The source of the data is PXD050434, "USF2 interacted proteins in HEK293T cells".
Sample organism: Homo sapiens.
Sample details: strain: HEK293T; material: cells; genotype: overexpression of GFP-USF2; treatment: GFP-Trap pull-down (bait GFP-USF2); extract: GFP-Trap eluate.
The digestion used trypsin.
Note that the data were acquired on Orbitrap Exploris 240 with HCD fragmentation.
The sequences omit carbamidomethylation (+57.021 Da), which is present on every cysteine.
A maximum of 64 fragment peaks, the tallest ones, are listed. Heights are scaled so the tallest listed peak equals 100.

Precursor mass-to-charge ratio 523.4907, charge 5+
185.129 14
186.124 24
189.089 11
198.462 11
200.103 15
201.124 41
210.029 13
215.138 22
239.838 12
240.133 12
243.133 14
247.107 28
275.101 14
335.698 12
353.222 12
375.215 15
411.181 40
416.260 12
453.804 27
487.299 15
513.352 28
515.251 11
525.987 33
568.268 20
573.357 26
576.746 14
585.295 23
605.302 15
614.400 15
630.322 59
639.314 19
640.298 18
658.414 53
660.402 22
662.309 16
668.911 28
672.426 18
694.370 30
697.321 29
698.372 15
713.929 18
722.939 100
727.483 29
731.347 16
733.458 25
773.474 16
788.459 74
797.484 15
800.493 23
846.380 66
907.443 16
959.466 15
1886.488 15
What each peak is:
m/z 411.181: b3+
m/z 513.352: y4+
m/z 614.400: y5+
m/z 658.414: y11++
m/z 694.370: b6+
m/z 713.929: y12-H2O++
m/z 722.939: y12++
m/z 727.483: y6+
m/z 788.459: y13++
Peptide: LCHLLGMNVMEFTRAILTPRIK (90%)
Modified residues: only the fixed ones
Formula: C116H197N33O29S3
Calculated monoisotopic mass: 2612.4117 Da
Backbone bonds with an ion: 8 of 21
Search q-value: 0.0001
Protein: Myosin-10 (MYH10, P35580)
Residues: 381-402
Protein's organism: Homo sapiens
Measured neutral mass: 2612.417 Da
Order taken from the database: L1-H3, L4-G6, M7-V9, F12-I16, P19-K22